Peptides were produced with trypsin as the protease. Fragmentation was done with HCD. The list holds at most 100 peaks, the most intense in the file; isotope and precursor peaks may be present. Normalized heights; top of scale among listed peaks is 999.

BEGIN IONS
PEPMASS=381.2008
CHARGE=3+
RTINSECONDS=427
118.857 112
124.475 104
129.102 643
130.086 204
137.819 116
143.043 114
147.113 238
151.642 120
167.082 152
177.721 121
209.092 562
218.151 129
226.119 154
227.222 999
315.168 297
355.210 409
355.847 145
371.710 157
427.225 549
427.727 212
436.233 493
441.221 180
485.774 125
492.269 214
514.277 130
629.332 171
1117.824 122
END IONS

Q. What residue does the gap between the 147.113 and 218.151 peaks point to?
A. The gap amounts to 71.038; the matching residue is alanine (A) at residue mass 71.037.

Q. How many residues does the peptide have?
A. The peptide is 10 residues long.

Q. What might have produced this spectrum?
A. NGVELHHHAK
Conf.: almost certain, 99%
Could also be: n/a

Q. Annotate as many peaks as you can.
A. 129.102 is y1-H2O; 130.086 is y1-NH3; 147.113 is y1; 218.151 is y2; 315.168 is y5(2+); 355.210 is y3; 371.710 is y6(2+); 427.225 is y7-H2O(2+); 427.727 is y7-H2O(2+) iso1; 436.233 is y7(2+); 492.269 is y4; 514.277 is y9(2+); 629.332 is y5

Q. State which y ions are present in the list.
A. y1, y2, y3, y4, y5, y6, y7 and y9.

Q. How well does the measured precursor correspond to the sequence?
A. The theoretical m/z is 381.2002, which gives an error of +1.5 ppm.